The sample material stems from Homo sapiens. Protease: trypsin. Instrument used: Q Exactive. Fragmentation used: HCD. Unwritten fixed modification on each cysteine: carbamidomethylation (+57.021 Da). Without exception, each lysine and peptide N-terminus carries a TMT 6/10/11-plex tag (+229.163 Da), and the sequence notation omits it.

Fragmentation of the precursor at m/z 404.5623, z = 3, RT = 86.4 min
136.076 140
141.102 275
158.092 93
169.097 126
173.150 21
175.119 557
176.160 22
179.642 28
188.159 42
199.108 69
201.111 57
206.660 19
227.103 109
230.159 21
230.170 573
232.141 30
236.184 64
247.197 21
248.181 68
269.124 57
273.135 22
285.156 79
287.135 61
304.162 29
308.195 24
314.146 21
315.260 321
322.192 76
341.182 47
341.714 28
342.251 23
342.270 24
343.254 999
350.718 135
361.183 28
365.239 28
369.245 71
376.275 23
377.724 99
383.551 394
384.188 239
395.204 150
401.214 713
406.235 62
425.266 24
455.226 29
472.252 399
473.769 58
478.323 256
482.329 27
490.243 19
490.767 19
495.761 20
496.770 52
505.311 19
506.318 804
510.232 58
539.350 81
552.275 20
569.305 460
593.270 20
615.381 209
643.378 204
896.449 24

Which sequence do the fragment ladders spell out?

With a charge of 3+, the precursor at m/z 404.5623 amounts to 1210.665 Da as a neutral molecule.

Reading from the C-terminal end, the y series starts at water plus a proton (19.018):
y1 175.119: +156.101 = R
y2 304.162: +129.043 = E
y3 401.214: +97.052 = P
y4 472.252: +71.038 = A
y5 569.305: +97.053 = P
The gap from the last y ion to the whole peptide (MH+) is 642.37, which corresponds to a gap, not read here

b ladder, starting at 1.007 for a proton, read from the N-terminus:
b1 343.254: +342.247 = L/I with the terminal +229.16
b2 506.318: +163.064 = Y
b3 643.378: +137.060 = H

The matching peptide is LYHPAPER; 1210.666 Da is its calculated mass. Note that the steps do not separate L from I.

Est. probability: 0.99
Annotated peaks:
| m/z | ion |
|---|---|
| 136.076 | imm Y |
| 141.102 | int. PA-CO |
| 158.092 | y1-NH3 |
| 169.097 | int. PA |
| 175.119 | y1 |
| 199.108 | int. PE-CO |
| 201.111 | y3++ |
| 227.103 | int. PE |
| 230.170 | whole tag |
| 285.156 | y5++ |
| 287.135 | y2-NH3 |
| 304.162 | y2 |
| 315.260 | a1 |
| 322.192 | b3++ |
| 343.254 | b1 |
| 384.188 | y3-NH3 |
| 401.214 | y3 |
| 406.235 | b5++ |
| 455.226 | y4-NH3 |
| 472.252 | y4 |
| 478.323 | a2 |
| 506.318 | b2 |
| 552.275 | y5-NH3 |
| 569.305 | y5 |
| 615.381 | a3 |
| 643.378 | b3 |